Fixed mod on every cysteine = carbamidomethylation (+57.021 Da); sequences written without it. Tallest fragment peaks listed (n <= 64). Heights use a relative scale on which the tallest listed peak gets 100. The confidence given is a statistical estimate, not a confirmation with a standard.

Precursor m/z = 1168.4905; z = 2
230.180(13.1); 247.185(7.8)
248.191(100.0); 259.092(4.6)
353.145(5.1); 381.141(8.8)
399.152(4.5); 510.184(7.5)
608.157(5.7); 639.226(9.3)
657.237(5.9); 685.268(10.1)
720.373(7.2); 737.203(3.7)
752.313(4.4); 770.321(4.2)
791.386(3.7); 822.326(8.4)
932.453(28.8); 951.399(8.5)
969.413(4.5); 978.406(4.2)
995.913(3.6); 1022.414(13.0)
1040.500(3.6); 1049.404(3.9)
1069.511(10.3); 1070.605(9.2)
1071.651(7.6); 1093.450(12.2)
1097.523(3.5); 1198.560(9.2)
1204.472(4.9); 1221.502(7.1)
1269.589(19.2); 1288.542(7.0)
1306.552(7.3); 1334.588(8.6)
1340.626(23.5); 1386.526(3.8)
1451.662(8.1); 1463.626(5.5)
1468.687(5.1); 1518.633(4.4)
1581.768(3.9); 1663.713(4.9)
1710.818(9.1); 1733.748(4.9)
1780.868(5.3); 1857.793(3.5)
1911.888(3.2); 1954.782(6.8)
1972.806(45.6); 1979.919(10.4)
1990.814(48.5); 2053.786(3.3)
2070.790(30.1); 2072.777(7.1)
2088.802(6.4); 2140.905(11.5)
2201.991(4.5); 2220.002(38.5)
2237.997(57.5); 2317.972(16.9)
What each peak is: [(248.191, "y2"), (1990.814, "b18-H3PO4"), (2070.790, "b18-H2O"), (932.453, "y8"), (1340.626, "y12"), (1269.589, "y11"), (230.180, "y2-H2O"), (1979.919, "y18-H3PO4"), (1069.511, "y9"), (685.268, "internal PDEVED"), (1198.560, "y10"), (1710.818, "y15"), (1451.662, "y13-NH3"), (1306.552, "b12-H3PO4"), (720.373, "y6"), (2088.802, "b18"), (657.237, "b6-H3PO4"), (608.157, "b5-H2O"), (1468.687, "y13"), (259.092, "b2"), (399.152, "b4-H3PO4"), (969.413, "b9-H3PO4"), (1518.633, "b14-H3PO4"), (770.321, "b7-H3PO4"), (1581.768, "y14"), (1386.526, "b12-H2O"), (791.386, "y14^2+"), (737.203, "b6-H2O"), (995.913, "b18-H3PO4^2+")]
Peptide call: EES(ph)AEELQAAEHPDEVEDPK(+4)
ID confidence: 99%
Mods: phosphorylation on S3 and a SILAC label on K20 | Monoisotopic mass: 2334.9679 Da | Explained intensity: 52% | Measured neutral mass: 2334.966 Da | Residues whose order the peaks leave open: S3-E5, P13-D14, E15-D18, P19-K20

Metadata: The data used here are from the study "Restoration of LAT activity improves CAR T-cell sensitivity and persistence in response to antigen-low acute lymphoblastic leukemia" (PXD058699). The analysed material came from Homo sapiens. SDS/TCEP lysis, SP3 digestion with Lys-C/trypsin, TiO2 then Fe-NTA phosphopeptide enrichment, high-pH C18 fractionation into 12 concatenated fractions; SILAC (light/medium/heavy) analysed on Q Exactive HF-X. Digestion of the proteins employed trypsin. Analysis was carried out on Q Exactive HF-X. Processing: isotope clusters collapsed and converted to charge 1; other peaks left as measured.